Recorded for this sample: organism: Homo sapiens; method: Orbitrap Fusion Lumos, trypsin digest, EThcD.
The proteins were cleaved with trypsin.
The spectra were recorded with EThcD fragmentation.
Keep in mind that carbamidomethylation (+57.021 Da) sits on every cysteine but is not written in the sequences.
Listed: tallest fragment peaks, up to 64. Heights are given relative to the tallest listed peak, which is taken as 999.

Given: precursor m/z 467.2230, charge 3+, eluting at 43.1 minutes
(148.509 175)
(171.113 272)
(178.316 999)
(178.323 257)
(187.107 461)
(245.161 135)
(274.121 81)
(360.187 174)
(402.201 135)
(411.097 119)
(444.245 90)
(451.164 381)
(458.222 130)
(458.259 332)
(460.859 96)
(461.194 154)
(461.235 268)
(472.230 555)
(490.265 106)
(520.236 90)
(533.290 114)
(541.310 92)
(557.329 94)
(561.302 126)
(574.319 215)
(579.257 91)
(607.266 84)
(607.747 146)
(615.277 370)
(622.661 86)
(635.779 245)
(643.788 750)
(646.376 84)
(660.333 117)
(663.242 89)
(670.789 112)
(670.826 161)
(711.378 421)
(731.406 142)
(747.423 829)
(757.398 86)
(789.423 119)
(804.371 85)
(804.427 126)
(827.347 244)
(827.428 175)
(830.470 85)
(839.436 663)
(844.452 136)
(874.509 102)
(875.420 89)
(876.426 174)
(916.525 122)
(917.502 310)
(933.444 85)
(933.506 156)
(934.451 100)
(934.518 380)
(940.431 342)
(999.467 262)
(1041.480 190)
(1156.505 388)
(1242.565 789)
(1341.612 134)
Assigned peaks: y10^2+ at 615.28, y11^2+ +G at 643.79, z3 +WGR at 402.20, z6 +HQC at 827.35, z7 +L at 940.43, z8 +T at 1041.48, z9 +D at 1156.51, z10^2+ +G at 607.27, z11^2+ +G at 635.78, b2 +LG at 171.11, c3 +LGG at 245.16, c4 +D at 360.19, c5 +T at 461.24, c6 +L at 574.32, c7 +H at 711.38, c8 +Q at 839.44, c9 +C at 999.47, c11 +WG at 1242.57
ID: LGGDTLHQCWGR, high, 99%
Chemical formula: C59H90N20O18S; Precursor mass error: +0.6 ppm; Explained intensity: 40%; Backbone bonds with an ion: 10 of 11; Observed mass: 1398.647 Da; Order taken from the database: W10-G11